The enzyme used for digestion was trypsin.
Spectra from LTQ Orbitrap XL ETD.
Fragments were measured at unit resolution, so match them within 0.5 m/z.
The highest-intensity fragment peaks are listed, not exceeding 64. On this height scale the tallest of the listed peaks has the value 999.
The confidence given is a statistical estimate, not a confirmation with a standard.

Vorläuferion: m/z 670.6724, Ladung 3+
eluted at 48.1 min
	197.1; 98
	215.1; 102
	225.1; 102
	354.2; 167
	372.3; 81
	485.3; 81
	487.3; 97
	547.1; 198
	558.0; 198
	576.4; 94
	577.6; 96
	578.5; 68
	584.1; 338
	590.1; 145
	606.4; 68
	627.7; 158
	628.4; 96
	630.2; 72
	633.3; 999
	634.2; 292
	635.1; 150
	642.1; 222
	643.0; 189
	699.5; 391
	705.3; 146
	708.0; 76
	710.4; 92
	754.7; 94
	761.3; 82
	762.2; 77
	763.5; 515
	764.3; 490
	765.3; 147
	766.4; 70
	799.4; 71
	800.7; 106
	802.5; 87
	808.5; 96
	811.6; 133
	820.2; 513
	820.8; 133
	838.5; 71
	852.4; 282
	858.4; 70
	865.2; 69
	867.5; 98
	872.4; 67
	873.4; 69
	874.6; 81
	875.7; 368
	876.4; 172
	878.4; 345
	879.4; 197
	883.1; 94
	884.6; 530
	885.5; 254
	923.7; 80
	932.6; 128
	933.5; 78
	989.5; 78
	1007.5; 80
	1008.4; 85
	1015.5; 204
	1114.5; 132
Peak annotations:
576.4,y5
633.3,y6
878.4,y8
1007.5,y9
577.6,y10²⁺
642.1,y11²⁺
699.5,y12²⁺
763.5,y13²⁺
820.2,y14²⁺
547.1,y14³⁺
884.6,y15²⁺
590.1,y15³⁺
372.3,b3
485.3,b4
883.1,b15²⁺
932.6,b16²⁺
487.3,y4-H2O
989.5,y9-H2O
225.1,b2-H2O
354.2,b3-H2O
710.4,b6-H2O
838.5,b7-H2O
558.0,b9-H2O²⁺
808.5,b14-H2O²⁺
215.1,a2
634.2,y6 iso1
879.4,y8 iso1
Sequence: EIELKDKFENMGAQMVK 99%
PTMs: none | Calculated mass: 2008.9962 Da | Intensity explained: 54% | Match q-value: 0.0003 | Precursor neutral mass: 2008.995 Da | Stretches of unproven order: E1-I2, N10-M11, A13-M15